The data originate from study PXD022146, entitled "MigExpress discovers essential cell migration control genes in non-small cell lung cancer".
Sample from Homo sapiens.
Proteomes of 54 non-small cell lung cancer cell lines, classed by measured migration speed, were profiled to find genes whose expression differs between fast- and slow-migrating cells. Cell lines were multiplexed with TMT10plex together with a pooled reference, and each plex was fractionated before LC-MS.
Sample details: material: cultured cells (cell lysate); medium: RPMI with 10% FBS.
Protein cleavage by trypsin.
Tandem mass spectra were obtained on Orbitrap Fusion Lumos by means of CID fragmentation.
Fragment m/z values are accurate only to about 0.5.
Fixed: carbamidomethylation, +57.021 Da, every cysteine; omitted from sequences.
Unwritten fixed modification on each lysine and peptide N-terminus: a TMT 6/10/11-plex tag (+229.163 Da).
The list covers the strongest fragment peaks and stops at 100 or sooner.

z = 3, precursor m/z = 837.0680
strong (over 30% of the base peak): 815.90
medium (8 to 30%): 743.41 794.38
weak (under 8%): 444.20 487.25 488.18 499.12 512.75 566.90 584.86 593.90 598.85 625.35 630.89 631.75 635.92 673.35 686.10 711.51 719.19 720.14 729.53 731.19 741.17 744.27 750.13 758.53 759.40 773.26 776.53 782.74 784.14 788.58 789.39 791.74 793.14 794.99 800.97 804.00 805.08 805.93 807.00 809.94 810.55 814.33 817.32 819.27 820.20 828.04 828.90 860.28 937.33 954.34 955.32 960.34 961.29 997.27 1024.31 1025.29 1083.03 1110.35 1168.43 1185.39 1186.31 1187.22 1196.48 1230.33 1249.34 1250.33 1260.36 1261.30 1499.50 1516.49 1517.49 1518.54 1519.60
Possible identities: {"DRTAPSAGM[Oxidation]QPQPSLCSSAM[Oxidation]R": "good, 90%"}
Modified residues: oxidation on M9 and oxidation on M20; Molecular formula: C97[13C]4H170N31[15N]O36S3; Precursor error: +4.0 ppm; Intensity explained: 13%; Measured neutral mass: 2508.182 Da; Order not shown by the fragments: D1-Q10, P11-Q12, P13-R21
Ions assigned: [(743.41, "b12(2+)"), (1024.31, "y9"), (630.89, "b10(2+)"), (1249.34, "y11"), (1025.29, "y9 iso1"), (1260.36, "b10"), (625.35, "y11(2+)"), (1250.33, "y11 iso1"), (1261.30, "b10 iso1")]